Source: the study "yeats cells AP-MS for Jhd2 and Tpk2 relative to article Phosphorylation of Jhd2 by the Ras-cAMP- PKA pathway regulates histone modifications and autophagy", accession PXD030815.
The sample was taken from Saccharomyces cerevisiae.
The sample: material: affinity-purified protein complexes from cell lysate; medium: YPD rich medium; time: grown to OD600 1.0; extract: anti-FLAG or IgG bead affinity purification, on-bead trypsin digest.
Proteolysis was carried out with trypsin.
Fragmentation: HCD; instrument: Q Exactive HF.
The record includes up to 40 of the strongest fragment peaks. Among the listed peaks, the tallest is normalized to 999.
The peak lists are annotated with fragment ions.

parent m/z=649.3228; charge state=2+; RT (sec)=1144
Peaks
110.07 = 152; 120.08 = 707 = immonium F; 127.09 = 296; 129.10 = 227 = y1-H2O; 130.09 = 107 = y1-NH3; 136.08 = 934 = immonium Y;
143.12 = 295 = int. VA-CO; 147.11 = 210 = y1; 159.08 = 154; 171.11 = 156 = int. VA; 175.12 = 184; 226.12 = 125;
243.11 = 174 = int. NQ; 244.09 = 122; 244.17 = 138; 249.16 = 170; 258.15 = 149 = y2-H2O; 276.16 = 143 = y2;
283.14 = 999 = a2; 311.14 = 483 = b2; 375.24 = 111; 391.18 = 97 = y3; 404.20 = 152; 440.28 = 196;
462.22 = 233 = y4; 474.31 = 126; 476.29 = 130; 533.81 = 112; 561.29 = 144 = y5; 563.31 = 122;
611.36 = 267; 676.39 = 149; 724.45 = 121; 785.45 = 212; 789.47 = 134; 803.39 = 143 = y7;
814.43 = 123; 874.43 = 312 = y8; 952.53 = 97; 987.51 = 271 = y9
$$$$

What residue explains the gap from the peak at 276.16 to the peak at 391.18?
The match is aspartate (D): gap 115.02, residue mass 115.03.

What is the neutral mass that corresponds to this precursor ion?
The value is 1296.631 Da, the product of (m/z − 1.00728) and 2.

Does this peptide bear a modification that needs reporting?
Negative.

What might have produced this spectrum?
1. FYLANQVADEK (99%)

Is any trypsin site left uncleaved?
None were missed.